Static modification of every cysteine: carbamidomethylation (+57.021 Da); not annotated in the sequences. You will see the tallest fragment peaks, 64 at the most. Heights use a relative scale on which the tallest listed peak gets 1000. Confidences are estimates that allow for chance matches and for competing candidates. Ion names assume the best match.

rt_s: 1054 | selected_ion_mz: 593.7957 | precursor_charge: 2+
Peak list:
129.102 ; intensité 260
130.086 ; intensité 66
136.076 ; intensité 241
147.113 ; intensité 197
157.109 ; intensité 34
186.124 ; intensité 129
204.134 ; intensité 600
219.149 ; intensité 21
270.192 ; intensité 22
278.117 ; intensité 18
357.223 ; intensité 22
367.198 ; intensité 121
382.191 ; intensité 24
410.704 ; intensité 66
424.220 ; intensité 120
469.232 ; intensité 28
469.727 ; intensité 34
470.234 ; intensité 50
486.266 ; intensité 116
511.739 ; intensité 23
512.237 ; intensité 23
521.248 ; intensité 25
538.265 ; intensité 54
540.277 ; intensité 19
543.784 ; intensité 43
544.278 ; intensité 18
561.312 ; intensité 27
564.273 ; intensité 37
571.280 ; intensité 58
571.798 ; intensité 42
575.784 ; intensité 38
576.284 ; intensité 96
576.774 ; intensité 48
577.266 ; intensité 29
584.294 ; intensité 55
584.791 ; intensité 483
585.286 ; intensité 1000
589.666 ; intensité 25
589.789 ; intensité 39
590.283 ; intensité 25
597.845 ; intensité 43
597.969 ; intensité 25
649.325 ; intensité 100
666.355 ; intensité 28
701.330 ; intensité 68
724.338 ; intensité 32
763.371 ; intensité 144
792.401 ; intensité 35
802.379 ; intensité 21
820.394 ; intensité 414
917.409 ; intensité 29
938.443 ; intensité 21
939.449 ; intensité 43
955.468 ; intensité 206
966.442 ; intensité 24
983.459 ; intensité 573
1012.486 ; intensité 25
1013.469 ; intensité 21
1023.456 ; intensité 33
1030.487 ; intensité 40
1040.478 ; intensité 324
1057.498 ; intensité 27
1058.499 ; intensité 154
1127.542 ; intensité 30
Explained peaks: [(147.11, "y1+"), (204.13, "y2+"), (367.20, "y3+"), (424.22, "y4+"), (538.27, "y5+"), (701.33, "y6+"), (917.41, "y8+"), (1030.49, "y9+"), (270.19, "b2+"), (357.22, "b3+"), (486.27, "b4+"), (649.33, "b5+"), (763.37, "b6+"), (382.19, "b6++"), (820.39, "b7+"), (410.70, "b7++"), (983.46, "b8+"), (1040.48, "b9+"), (129.10, "y1-H2O+"), (130.09, "y1-NH3+"), (186.12, "y2-H2O+"), (1012.49, "y9-H2O+"), (1013.47, "y9-NH3+"), (802.38, "b7-H2O+"), (966.44, "b8-NH3+"), (1023.46, "b9-NH3+"), (511.74, "b9-H2O++"), (512.24, "b9-NH3++"), (792.40, "a7+"), (955.47, "a8+"), (584.79, "p-H2O++"), (585.29, "p-NH3++"), (136.08, "immonium Y")]
Suggested sequence: RLSEYNGYGK [99%]
Mods: none | Error: -0.8 ppm | Matched intensity: 82% | Precursor neutral mass: 1185.577 Da | Order not shown by the fragments: none

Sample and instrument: Sample conditions: run type: standard. Fragmented by HCD. Material: synthetic peptides.